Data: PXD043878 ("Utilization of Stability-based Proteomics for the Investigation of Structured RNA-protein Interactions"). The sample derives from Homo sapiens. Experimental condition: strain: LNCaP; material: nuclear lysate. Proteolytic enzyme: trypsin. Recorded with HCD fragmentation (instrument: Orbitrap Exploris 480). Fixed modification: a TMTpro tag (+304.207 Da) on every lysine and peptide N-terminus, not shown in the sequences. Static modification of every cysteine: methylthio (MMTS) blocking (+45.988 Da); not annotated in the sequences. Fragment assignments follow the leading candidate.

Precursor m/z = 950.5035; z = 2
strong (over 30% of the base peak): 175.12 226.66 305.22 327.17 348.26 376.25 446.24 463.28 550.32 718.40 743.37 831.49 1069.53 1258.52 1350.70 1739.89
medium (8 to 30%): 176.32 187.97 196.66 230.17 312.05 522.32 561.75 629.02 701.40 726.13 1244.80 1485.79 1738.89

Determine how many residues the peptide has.
It contains 16 residues.

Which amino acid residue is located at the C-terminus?
Arginine, symbol R.

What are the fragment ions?
y1 (175.12), y4 (446.24), y7 (743.37), y10 (1069.53), y13 (1350.70), b1 (376.25), b2 (463.28), b3 (550.32), b5 (718.40), b6 (831.49), a1 (348.26), a3 (522.32), internal PTQ (327.17), cleaved tag (305.22)

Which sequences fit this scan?
ASSPALPTQPAEEAAR, probability 0.99